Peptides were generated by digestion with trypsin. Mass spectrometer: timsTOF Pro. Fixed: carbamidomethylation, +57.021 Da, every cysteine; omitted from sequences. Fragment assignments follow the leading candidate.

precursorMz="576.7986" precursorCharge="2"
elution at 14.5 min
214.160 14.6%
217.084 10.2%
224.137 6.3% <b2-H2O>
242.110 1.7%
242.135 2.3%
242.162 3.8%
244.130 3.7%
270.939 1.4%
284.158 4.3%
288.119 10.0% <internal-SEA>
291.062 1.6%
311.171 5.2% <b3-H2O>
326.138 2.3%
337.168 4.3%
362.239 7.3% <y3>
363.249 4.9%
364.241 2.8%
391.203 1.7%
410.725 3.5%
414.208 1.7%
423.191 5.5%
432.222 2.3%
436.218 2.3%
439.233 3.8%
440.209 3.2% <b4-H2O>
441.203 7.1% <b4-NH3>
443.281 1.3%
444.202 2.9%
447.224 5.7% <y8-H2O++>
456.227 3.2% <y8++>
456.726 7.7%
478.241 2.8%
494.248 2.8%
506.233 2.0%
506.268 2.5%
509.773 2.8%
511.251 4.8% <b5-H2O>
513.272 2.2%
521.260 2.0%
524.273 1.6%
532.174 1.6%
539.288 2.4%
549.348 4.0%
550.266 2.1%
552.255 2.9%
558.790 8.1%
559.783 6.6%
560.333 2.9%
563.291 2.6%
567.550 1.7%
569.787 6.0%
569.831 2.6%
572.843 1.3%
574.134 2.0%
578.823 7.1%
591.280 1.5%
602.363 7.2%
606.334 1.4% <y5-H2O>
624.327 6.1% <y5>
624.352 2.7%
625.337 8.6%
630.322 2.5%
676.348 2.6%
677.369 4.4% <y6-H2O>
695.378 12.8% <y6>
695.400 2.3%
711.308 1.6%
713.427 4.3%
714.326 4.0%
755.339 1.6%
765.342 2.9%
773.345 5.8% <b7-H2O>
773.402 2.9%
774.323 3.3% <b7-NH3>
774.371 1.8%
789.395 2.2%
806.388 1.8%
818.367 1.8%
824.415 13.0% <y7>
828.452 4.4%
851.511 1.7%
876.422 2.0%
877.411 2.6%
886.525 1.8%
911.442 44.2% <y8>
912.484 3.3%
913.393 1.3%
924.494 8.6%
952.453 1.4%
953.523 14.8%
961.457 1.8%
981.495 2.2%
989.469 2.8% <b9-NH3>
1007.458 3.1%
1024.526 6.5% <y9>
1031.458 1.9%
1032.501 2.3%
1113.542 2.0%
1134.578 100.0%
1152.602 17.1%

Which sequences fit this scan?
  QLSEAFDKSK - 99%

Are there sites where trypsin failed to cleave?
1 altogether: after K8.